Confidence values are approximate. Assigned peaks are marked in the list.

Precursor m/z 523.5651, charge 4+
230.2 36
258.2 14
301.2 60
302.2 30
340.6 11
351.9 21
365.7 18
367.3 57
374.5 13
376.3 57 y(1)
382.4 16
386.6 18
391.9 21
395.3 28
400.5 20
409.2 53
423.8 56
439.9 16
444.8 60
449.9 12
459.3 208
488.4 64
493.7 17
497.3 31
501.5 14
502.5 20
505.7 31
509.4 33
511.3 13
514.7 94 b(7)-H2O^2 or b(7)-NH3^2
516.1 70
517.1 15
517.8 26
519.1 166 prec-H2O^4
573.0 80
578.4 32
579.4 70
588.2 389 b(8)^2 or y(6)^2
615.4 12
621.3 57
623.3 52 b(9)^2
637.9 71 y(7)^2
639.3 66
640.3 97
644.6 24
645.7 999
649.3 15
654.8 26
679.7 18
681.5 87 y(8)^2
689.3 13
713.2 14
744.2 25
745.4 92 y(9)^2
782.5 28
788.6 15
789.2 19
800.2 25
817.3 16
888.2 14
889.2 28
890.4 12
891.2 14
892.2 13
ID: [+229.1629]-RESQSVEEALK[+229.1629]K[+229.1629]
Match confidence: near certain, 99%
Modified residues: a TMT 6/10/11-plex tag on the N-terminus, a TMT 6/10/11-plex tag on K11 and a TMT 6/10/11-plex tag on K12 | Elemental formula: C82[13C]12H162N21[15N]3O28 | Theoretical neutral mass: 2090.2304 Da | Mass error: +0.4 ppm | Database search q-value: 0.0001 | From protein: GMP synthase [glutamine-hydrolyzing] (Gmps, Q3THK7) | Measured neutral mass: 2090.231 Da | Order not fixed by the main ion series: R1-S3, V6-A9, L10-K11

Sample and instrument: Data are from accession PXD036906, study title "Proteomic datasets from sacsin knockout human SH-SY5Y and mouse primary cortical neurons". The sample derives from Mus musculus. Enzymatic digestion was performed using trypsin. For these spectra the fragmentation method was CID. Fragment masses are of low resolution, good to about 0.5 m/z.